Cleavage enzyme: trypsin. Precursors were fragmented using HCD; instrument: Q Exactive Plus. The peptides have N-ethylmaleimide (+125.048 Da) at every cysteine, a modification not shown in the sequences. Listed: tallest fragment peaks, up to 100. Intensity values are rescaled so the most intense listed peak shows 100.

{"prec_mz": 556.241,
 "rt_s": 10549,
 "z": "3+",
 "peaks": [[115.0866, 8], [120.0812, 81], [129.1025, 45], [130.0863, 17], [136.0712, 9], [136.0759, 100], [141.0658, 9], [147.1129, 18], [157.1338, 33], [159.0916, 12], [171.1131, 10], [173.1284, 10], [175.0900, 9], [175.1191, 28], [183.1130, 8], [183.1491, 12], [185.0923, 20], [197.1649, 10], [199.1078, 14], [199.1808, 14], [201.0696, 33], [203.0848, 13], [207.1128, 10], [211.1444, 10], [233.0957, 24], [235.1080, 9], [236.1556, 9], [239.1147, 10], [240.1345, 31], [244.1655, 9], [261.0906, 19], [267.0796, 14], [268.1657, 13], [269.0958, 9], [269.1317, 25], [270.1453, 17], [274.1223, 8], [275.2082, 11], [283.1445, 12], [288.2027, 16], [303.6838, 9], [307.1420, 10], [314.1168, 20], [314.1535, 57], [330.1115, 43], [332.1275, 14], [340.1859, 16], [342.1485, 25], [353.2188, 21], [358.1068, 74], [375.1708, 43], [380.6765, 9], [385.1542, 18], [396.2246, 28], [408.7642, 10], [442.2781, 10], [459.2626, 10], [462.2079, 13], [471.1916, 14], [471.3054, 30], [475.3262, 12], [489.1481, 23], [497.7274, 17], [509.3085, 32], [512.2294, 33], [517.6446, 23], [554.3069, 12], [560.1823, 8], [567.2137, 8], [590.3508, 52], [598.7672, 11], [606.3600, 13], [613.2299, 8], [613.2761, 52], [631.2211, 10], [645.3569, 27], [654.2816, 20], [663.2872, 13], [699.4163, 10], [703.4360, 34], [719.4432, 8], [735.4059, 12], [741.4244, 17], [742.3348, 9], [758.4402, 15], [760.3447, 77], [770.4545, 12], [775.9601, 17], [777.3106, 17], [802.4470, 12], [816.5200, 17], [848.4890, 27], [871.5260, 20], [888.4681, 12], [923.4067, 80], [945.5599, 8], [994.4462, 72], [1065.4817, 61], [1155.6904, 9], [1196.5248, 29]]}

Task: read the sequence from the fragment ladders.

The precursor appears at m/z 556.241 with charge 3+; its neutral mass is 1665.701 Da.

The y-ion series, read from the C-terminus, with a start of 19.018 (water plus a proton):
y1 147.1129: +128.0951 = K
y2 375.1708: +228.0579 = C(+125.05)
y3 512.2294: +137.0586 = H
y4 613.2761: +101.0467 = T
y5 760.3447: +147.0686 = F
y6 923.4067: +163.0620 = Y
y7 994.4462: +71.0395 = A
y8 1065.4817: +71.0355 = A
y9 1196.5248: +131.0431 = M
Final y -> MH+: 470.18 = an unread stretch

b ladder (N-terminus first), start = proton (1.007):
b2 342.1485: +341.1412 = a gap that fits C(+125.05) + L/I (order open)
b3 471.1916: +129.0431 = E

That gives [gap 341.1412]EMAAYFTHCK; these steps do not settle the rest.

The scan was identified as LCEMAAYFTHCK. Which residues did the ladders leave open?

LC(+125.05) weighs 341.141, for the gap of 341.1412.
Whole peptide: calculated 1665.699 Da, measured 1665.701.

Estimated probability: 0.99
What each peak is:
* 147.11 = y1
* 375.17 = y2
* 512.23 = y3
* 613.28 = y4
* 307.14 = y4^2
* 760.34 = y5
* 380.68 = y5^2
* 923.41 = y6
* 462.21 = y6^2
* 994.45 = y7
* 497.73 = y7^2
* 1065.48 = y8
* 1196.52 = y9
* 598.77 = y9^2
* 663.29 = y10^2
* 777.31 = y11^2
* 342.15 = b2
* 471.19 = b3
* 129.10 = y1-H2O
* 130.09 = y1-NH3
* 742.33 = y5-H2O
* 654.28 = y10-H2O^2
* 314.15 = a2
* 175.09 = int MA-CO
* 203.08 = int MA
* 207.11 = int AY-CO
* 233.10 = int EM-CO
* 235.11 = int AY
* 239.11 = int TH
* 261.09 = int EM
* 274.12 = int MAA
* 314.12 = int EMA-H2O
* 330.11 = int CE-CO
* 332.13 = int EMA
* 358.11 = int CE
* 489.15 = int CEM
* 560.18 = int CEMA
* 120.08 = imm. F
* 136.08 = imm. Y
Probable co-eluting peptide: LPGIQPLEILDSIKK (3+, m/z 555.34): b2 211.14, b3 268.17, y2 275.21, y4 475.33, b5 509.31, y5 590.35, b6 606.36, y6 703.44, b7 719.44, y7 816.52, b8 848.49, y8 945.56